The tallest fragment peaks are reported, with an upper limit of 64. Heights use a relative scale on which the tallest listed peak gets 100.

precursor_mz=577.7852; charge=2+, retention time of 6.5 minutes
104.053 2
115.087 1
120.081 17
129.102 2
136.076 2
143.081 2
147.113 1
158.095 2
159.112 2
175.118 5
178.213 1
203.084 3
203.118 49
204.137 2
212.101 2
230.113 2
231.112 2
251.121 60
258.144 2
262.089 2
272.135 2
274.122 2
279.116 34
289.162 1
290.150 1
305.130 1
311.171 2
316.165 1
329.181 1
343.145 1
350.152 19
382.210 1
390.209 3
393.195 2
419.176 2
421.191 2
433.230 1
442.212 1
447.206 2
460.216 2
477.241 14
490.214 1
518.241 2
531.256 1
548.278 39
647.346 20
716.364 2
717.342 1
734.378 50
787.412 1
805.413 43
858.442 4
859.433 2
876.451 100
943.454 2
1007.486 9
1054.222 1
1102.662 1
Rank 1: FMAASVASTNR [99%]
Formula: C48H79N15O16S
Matched intensity: 84%
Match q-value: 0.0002
Neutral mass: 1153.556 Da
Fragment ions:
- y9, 876.451
- a2, 251.121
- y7, 734.378
- y8, 805.413
- y5, 548.278
- b2, 279.116
- y6, 647.346
- b3, 350.152
- immonium F, 120.081
- y4, 477.241
- y10, 1007.486
- y1, 175.118
- y9-H2O, 858.442
- int. MA, 203.084
- y3, 390.209
- int. MAA, 274.122
- int. AAS-H2O, 212.101
- b4, 421.191
- y9-NH3, 859.433
- y2-NH3, 272.135
- y4-NH3, 460.216
- int. AAS, 230.113
- y1-NH3, 158.095
- a4, 393.195
- int. AA, 143.081
- immonium M, 104.053
- y7-H2O, 716.364
- int. ASV, 258.144
- int. AA-CO, 115.087
- b5-H2O, 490.214
- y5-NH3, 531.256
- int. AASV, 329.181
- y2, 289.162

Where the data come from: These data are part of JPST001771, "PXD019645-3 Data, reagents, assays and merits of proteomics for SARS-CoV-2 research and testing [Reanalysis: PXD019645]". enzyme=trypsin. Instrument: Orbitrap Fusion Lumos.